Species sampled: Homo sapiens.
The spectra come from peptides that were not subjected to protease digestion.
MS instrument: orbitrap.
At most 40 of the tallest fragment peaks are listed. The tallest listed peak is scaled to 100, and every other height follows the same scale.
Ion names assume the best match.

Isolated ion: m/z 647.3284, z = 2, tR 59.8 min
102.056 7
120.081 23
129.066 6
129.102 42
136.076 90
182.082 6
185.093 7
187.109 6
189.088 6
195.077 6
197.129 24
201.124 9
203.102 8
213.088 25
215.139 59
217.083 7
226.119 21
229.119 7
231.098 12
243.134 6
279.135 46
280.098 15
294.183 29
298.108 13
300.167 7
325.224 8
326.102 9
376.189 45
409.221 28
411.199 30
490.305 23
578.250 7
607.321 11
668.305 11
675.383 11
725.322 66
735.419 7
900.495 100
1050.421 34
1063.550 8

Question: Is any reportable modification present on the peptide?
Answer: The answer is no.

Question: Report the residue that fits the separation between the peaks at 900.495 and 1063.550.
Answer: Subtraction gives 163.055, which matches the residue mass of tyrosine (Y) (163.063).

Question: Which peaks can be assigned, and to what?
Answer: 102.056 is a(1); 120.081 is F immonium; 136.076 is Y immonium; 203.102 is a(2); 213.088 is b(2)-H2O; 231.098 is b(2); 294.183 is y(2); 325.224 is int. PVK; 411.199 is int. PQGQ; 490.305 is y(4); 607.321 is int. PQGQPV; 675.383 is y(6); 900.495 is y(8); 1063.550 is y(9)

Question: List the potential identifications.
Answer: ETYPQGQPVKF - 99%

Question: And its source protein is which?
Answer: S1 RNA-binding domain-containing protein 1 (SRBD1, Q8N5C6), residues 187 to 197.